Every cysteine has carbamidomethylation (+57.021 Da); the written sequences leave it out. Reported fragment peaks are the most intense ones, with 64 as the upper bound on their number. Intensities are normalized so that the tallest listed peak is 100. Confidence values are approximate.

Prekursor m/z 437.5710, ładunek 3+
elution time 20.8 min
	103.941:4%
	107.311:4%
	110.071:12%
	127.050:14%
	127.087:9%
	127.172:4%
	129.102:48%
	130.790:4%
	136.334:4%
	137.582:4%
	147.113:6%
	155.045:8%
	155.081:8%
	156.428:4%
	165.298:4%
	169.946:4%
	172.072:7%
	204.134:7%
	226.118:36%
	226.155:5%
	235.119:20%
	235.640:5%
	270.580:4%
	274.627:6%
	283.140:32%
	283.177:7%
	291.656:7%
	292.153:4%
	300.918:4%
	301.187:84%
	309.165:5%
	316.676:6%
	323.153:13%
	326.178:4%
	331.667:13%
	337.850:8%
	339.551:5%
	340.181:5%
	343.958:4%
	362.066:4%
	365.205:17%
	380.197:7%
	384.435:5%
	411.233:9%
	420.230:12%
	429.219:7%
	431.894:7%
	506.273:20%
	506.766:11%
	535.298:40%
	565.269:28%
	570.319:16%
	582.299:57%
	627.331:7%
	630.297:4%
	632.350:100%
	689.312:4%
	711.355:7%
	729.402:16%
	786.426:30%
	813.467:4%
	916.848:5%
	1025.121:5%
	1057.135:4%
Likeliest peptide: GNKPQGPPPHPGK [99%]
PTMs: none
Chemical formula: C58H91N19O16
Calculated monoisotopic mass: 1309.6891 Da
Intensity explained: 78%
Protein: Basic salivary proline-rich protein 3 (PRB3, Q04118)
Position in protein: 275-287
Fragment ions: imm(H) = 110.071, int. GP-CO = 127.087, y1-H2O = 129.102, y1 = 147.113, b2-NH3 = 155.045, int. GP = 155.081, b2 = 172.072, y2 = 204.134, int. PQ = 226.118, int. KP = 226.155, int. PH = 235.119, b3-NH3 = 283.140, y3-H2O = 283.177, b6^2 = 291.656, y3 = 301.187, y6^2 = 316.676, b7-NH3^2 = 331.667, y10^3 = 337.850, b7^2 = 340.181, y7^2 = 365.205, int. KPQG = 411.233, precursor-NH3^3 = 431.894, y10^2 = 506.273, y5 = 535.298, b6-NH3 = 565.269, y11^2 = 570.319, b6 = 582.299, y6 = 632.350, y7 = 729.402, y8 = 786.426

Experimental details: Sample species: Homo sapiens. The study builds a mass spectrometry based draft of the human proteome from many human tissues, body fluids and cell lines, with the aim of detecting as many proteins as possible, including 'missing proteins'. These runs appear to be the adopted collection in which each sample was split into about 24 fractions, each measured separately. The data were collected using HCD fragmentation.